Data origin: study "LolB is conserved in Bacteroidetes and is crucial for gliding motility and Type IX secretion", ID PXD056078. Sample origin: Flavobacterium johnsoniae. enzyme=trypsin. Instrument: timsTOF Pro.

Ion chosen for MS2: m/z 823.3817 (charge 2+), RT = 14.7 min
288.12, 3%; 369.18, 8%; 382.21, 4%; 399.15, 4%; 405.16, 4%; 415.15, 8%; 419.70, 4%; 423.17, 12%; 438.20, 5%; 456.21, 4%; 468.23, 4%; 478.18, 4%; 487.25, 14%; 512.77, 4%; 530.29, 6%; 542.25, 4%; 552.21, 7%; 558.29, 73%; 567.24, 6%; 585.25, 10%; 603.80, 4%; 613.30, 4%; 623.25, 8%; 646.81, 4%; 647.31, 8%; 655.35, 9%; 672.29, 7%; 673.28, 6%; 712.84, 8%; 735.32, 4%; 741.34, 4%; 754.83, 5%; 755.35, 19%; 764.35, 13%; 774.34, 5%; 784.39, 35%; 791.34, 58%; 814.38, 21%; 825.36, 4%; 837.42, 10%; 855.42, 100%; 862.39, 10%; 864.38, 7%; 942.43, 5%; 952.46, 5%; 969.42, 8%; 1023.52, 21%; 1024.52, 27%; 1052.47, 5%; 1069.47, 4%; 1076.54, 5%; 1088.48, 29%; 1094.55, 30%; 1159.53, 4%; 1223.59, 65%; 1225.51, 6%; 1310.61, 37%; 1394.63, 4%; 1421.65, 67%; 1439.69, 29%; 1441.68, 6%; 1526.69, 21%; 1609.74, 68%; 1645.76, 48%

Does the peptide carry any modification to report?
No modification to report.

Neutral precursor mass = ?
1644.749 Da, the result of (m/z minus 1.00728) times 2.

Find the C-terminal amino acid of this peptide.
Threonine, written T.

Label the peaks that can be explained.
y_4+ 423.17
y_5+ +E 552.21
y_6+ +A 623.25
y_8+ +PA 791.34
y_9+ +A 862.39
y_11+ +PE 1088.48
y_12+ +A 1159.53
b_5+ 487.25
b_6+ +A 558.29
b_7+ +P 655.35
b_8+ +E 784.39
b_9+ +A 855.42
b_10+ +P 952.46
b_11+ +A 1023.52
b_12+ +A 1094.55
b_13+ +E 1223.59
b_14+ +S 1310.61
b_15+ +E 1439.69
b_16+ +S 1526.69
y_4-H2O+ 405.16
b_4-NH3+ 369.18
b_9-H2O+ 837.42
b_9-NH3++ 419.70
b_10-NH3++ 468.23
b_12-H2O+ 1076.54
b_14-H2O++ 646.81
b_14-NH3++ 647.31
b_15-H2O+ 1421.65
b_16-H2O++ 754.83
b_16-NH3++ 755.35
precursor-H2O++ 814.38
precursor+ 1645.76
PAAES internal 456.21
PAAESE internal 585.25

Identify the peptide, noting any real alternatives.
KAEGTAPEAPAAESEST
Assignment confidence: 99%
Alternative assignments: none

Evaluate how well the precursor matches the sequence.
Expected m/z 823.3812; deviation +0.6 ppm.